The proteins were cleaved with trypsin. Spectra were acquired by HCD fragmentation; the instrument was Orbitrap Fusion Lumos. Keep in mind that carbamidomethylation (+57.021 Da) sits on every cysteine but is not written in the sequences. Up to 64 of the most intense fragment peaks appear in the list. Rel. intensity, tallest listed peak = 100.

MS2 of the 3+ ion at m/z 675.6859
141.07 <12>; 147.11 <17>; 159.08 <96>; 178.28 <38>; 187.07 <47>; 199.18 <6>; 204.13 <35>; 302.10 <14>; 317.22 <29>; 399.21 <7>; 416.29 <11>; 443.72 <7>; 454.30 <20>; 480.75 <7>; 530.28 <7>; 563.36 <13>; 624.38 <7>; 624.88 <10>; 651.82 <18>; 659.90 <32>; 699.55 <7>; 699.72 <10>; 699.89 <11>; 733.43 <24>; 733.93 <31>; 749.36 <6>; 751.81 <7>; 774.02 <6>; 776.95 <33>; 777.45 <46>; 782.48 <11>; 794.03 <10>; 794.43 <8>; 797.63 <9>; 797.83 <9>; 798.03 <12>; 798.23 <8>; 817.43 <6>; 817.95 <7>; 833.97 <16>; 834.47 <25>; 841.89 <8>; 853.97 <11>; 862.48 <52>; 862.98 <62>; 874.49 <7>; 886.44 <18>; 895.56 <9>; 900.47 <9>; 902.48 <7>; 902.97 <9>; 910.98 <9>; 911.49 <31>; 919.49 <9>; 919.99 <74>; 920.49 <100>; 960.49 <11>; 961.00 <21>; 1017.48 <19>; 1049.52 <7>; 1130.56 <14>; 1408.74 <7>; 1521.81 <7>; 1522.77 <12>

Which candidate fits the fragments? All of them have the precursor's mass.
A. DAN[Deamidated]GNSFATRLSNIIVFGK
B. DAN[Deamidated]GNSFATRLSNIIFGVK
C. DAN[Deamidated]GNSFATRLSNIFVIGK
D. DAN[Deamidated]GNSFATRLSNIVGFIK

Candidate C: DAN[Deamidated]GNSFATRLSNIFVIGK.

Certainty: 99%
Fragment ions: 147.11 (y1), 159.08 (a2), 187.07 (b2), 204.13 (y2), 302.10 (b3), 317.22 (y3), 416.29 (y4), 563.36 (y5), 624.38 (y11²⁺), 624.88 (y11²⁺ isotope), 659.90 (y12²⁺), 733.43 (y13²⁺), 733.93 (y13²⁺ isotope), 776.95 (y14²⁺), 777.45 (y14²⁺ isotope), 833.97 (y15²⁺), 834.47 (y15²⁺ isotope), 853.97 (y16-NH3²⁺), 862.48 (y16²⁺), 862.98 (y16²⁺ isotope), 910.98 (y17-H2O²⁺), 911.49 (y17-NH3²⁺), 919.99 (y17²⁺), 920.49 (y17²⁺ isotope)